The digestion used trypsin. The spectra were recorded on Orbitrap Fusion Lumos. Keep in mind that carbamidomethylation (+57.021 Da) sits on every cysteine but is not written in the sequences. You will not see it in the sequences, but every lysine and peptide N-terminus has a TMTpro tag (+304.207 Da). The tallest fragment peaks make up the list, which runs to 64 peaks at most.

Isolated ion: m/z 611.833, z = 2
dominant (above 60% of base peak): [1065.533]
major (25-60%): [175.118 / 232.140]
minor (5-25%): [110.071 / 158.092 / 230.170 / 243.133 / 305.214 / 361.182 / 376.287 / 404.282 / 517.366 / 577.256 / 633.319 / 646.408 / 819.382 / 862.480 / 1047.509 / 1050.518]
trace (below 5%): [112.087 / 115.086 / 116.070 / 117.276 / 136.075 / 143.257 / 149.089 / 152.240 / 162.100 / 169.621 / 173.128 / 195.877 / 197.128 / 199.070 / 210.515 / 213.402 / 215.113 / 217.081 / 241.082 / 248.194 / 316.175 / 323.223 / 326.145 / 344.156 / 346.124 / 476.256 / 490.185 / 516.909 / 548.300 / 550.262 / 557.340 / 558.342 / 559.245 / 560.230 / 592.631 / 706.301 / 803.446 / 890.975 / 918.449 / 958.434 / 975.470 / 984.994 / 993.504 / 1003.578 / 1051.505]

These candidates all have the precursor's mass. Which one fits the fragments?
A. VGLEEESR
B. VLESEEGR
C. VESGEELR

Choose B, VLESEEGR. Counting the matched b and y ions gives 3 for A, 10 for B and 3 for C.

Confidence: 99%
Peak identities: 175.118 y1, 232.140 y2, 361.182 y3, 577.256 y5, 706.301 y6, 819.382 y7, 404.282 b1, 517.366 b2, 646.408 b3, 862.480 b5, 158.092 y1-NH3, 215.113 y2-NH3, 344.156 y3-NH3, 559.245 y5-H2O, 560.230 y5-NH3, 376.287 a1, 346.124 int. ESE, 112.087 immonium R-NH3, 305.214 tag ion